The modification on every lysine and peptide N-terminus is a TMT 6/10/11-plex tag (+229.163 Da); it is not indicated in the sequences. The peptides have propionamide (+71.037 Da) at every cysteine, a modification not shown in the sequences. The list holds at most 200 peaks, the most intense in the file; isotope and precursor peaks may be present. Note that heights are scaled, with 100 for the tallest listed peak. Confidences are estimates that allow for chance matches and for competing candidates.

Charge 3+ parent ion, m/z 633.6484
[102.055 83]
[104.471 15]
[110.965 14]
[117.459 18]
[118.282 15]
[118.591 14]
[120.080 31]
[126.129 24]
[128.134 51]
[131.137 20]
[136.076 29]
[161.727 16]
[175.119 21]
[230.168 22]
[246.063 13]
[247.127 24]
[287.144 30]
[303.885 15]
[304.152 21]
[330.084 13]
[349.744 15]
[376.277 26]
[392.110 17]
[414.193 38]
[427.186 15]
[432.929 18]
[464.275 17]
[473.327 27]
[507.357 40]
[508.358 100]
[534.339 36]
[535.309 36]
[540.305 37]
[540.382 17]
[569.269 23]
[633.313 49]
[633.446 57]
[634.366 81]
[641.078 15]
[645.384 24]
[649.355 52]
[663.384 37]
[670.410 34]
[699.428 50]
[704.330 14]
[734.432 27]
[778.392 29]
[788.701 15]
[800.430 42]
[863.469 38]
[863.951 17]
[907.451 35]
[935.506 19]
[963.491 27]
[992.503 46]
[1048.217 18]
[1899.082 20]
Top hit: SFANEEEEAEVFLR
Chance of being right: 99%
Modified residues: only the fixed ones
Intensity explained: 36%
Backbone bonds with an ion: 10 of 13
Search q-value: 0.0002
Measured neutral mass: 1897.923 Da
Order not shown by the fragments: S1-F2, V11-L13
Explained peaks: 102.055 immonium E | 649.355 b4 | 128.134 reporter ion | 992.503 y8 | 863.469 y7 | 663.384 y5 | 535.309 b3 | 534.339 y4 | 907.451 b6 | 120.080 immonium F | 778.392 b5 | 734.432 y6 | 126.129 reporter ion | 645.384 y5-18 | 175.119 y1 | 131.137 reporter ion | 464.275 b2

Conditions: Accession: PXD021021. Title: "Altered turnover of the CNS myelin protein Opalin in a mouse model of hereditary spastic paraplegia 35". Material from Mus musculus was analysed. The sample: material: brain myelin; mixed conditions: wild type and FA2H knockout at 6, 13 and 17 months. Digested with trypsin. Acquisition instrument: LTQ Orbitrap Velos. Processing: isotope clusters collapsed and converted to charge 1; other peaks left as measured.